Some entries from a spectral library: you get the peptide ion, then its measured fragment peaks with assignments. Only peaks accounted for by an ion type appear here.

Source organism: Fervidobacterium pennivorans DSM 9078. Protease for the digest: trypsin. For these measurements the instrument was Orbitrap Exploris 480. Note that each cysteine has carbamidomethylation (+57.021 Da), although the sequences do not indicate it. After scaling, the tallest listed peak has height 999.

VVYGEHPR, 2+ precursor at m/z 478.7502
(136.076 815) (immonium Y)
(171.149 701) (a2)
(175.119 108) (y1)
(193.097 35) (int(YG-CO))
(199.144 227) (b2)
(221.094 45) (int(YG))
(235.118 55) (int(HP))
(255.145 24) (y2-NH3)
(272.171 142) (y2)
(298.151 56) (y5++)
(371.169 26) (y6-NH3++)
(379.683 167) (y6++)
(409.230 129) (y3)
(429.218 31) (y7++)
(487.191 56) (int(YGEH))
(538.272 34) (y4)
(595.294 359) (y5)
(741.332 59) (y6-NH3)
(758.357 999) (y6)
(857.425 110) (y7)
Confidence: confident, 99%

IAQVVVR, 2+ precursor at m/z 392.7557
(157.133 629) (a2)
(158.092 38) (y1-NH3)
(175.119 414) (y1)
(185.128 326) (b2)
(199.144 42) (int(VV))
(200.103 164) (int(AQ))
(200.140 50) (int(QV-CO))
(228.135 41) (int(QV))
(257.162 116) (y2-NH3)
(274.187 155) (y2)
(299.171 44) (int(AQV))
(313.187 98) (b3)
(327.204 51) (int(QVV))
(356.230 43) (y3-NH3)
(373.255 354) (y3)
(398.238 40) (int(AQVV))
(472.324 645) (y4)
(583.357 183) (y5-NH3)
(600.382 889) (y5)
(654.393 110) (y6-NH3)
(671.420 999) (y6)
Confidence: confident, 99%

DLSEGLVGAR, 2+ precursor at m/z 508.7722
(129.113 31) (immonium R)
(158.092 51) (y1-NH3)
(175.118 149) (y1)
(201.123 999) (a2)
(229.118 301) (b2)
(274.104 60) (int(SEG))
(286.151 42) (y3-NH3)
(298.140 47) (b3-H2O)
(303.176 126) (y3)
(316.148 44) (b3)
(385.219 26) (y4-NH3)
(402.246 158) (y4)
(515.331 52) (y5)
(572.352 440) (y6)
(701.393 181) (y7)
(770.403 28) (y8-H2O)
(788.424 680) (y8)
Confidence: confident, 99%

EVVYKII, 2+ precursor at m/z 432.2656
(132.102 240) (y1)
(136.075 700) (immonium Y)
(201.123 999) (a2)
(211.108 190) (b2-H2O)
(229.117 185) (b2)
(245.186 93) (y2)
(310.178 72) (b5++)
(318.211 59) (y5++)
(373.281 321) (y3)
(391.233 188) (int(VYK))
(405.251 266) (int(YKI))
(504.318 239) (int(VYKI))
(536.343 284) (y4)
(635.408 53) (y5)
(714.419 83) (b6-H2O)
Confidence: fairly confident, 95%